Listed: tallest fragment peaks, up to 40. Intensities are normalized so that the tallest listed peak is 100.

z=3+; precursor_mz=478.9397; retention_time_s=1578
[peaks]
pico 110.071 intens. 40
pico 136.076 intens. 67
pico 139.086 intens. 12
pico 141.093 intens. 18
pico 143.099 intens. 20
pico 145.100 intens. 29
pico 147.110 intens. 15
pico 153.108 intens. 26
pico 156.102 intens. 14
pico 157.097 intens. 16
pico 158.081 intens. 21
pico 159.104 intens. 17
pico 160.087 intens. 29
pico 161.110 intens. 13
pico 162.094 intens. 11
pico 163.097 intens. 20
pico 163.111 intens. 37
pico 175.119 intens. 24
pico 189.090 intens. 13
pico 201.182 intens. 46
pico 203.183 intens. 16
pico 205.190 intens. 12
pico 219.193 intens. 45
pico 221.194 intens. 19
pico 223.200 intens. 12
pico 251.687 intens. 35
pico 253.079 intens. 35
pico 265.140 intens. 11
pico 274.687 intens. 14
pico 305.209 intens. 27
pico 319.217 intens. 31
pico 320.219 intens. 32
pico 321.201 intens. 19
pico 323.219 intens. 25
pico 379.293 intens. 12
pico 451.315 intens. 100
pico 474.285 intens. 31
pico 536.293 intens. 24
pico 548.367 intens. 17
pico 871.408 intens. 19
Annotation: 451.315 -> y1, 536.293 -> b3, 871.408 -> b6, 136.076 -> immonium Y
Candidate sequences:
1. [+304.2054]-SSGYGDLK[+304.2054]: 90%
PTMs: an iTRAQ 8-plex tag on the N-terminus and an iTRAQ 8-plex tag on K8
Calculated mass: 1433.7976 Da
Mass error: -0.2 ppm
Backbone bonds with an ion: 3 of 7
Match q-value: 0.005
From protein: Aminopeptidase (C7M84_014558, A0A423ST31)
Location: 734-741
Taxon: Penaeus vannamei
Measured neutral mass: 1433.797 Da
Order not fixed by the main ion series: S1-G3, Y4-D6

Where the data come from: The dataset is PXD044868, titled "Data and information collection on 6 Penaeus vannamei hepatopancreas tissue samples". The sample was taken from Penaeus vannamei. Sample details: material: hepatopancreas; treatment: white spot syndrome virus infection; time: 12 h post infection. Protease used: trypsin. Source instrument: Q Exactive HF.